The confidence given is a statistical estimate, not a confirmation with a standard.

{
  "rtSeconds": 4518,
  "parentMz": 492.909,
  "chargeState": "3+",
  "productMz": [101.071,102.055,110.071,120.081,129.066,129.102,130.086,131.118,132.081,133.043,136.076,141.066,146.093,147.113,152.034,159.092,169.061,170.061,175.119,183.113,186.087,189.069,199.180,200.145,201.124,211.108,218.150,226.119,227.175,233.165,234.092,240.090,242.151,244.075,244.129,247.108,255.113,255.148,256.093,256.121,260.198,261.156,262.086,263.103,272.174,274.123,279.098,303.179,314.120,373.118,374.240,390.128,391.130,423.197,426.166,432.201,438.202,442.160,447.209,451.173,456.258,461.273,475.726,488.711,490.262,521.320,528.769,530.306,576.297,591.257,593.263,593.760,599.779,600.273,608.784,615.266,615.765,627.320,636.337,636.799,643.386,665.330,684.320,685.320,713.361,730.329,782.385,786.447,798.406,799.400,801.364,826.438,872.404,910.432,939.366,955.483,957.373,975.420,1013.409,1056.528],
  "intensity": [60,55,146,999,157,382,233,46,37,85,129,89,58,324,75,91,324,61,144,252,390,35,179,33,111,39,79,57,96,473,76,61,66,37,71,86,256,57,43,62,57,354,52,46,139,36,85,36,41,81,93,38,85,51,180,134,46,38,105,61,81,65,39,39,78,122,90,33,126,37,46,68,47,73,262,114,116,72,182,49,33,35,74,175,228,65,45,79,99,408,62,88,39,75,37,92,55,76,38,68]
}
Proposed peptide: FIC[+57.0215]TELHDNSLK (very high, 99%)
Modified residues: carbamidomethylation on C3 | Chemical formula: C64H101N17O21S | Backbone bonds with an ion: 10 of 11 | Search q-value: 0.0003 | Measured neutral mass: 1475.705 Da | Residues whose order the peaks leave open: N9-S10
Marked peaks:
102.055	immonium E
110.071	immonium H
120.081	immonium F
129.102	y1-H2O
130.086	y1-NH3
133.043	immonium C(cam)
147.113	y1
233.165	a2
260.198	y2
261.156	b2
373.118	internal-C[+57.0215]TE-H2O
391.130	internal-C[+57.0215]TE
461.273	y4
528.769	y9++
576.297	y5
599.779	y10-H2O++
600.273	y10-NH3++
608.784	y10++
665.330	y11++
713.361	y6
826.438	y7
955.483	y8
1056.528	y9

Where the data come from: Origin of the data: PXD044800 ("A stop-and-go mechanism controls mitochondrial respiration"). Source species: Saccharomyces cerevisiae. Conditions of this sample: material: mitochondria. Digested with trypsin. For these measurements the instrument was Orbitrap Exploris 480.